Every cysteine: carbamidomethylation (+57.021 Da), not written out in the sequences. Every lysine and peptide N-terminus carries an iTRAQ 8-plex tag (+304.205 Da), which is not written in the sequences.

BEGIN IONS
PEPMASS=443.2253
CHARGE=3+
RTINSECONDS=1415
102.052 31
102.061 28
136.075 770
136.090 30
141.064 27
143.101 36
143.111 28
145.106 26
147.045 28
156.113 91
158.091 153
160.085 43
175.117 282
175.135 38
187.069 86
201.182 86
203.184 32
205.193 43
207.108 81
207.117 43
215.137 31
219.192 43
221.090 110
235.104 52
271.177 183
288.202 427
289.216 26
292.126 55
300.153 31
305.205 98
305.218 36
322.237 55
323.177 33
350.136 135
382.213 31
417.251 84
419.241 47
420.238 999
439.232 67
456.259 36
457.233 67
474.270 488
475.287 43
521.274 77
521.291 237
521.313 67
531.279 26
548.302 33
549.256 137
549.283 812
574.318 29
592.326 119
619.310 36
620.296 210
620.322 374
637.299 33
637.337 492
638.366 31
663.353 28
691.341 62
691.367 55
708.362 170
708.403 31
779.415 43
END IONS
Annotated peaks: 175.117 = y1+ +R; 288.202 = y2+ +L; 417.251 = y3+ +E; 474.270 = y4+ +G; 637.337 = y5+ +Y; 708.362 = y6+ +A; 779.415 = y7+ +A; 420.238 = b1+ +D; 549.283 = b2+ +E; 620.322 = b3+ +A; 691.367 = b4+ +A; 158.091 = y1-NH3+; 271.177 = y2-NH3+; 136.090 = y2-NH3++; 456.259 = y4-H2O+; 457.233 = y4-NH3+; 619.310 = y5-H2O+; 620.296 = y5-NH3+; 691.341 = y6-NH3+; 531.279 = b2-H2O+; 521.291 = a2+; 592.326 = a3+; 350.136 = int(YGE); 136.075 = imm Y
Leading candidate: DEAAYGELR
ID confidence: very strong
Close rivals: none found
Modified residues: only the fixed ones | Precursor mass error: -13.7 ppm | Intensity explained: 76% | Protein match: Proteasome activator complex subunit 2 (PSME2, A0ABI7ZZT3) | Position in protein: 209-217 | Observed mass: 1326.654 Da | Order not fixed by the main ion series: none

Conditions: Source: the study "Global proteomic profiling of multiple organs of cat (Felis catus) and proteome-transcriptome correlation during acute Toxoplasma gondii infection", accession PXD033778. Species sampled: Felis catus. The proteins had been digested by trypsin. The mass spectrometer used for acquisition was TripleTOF 5600.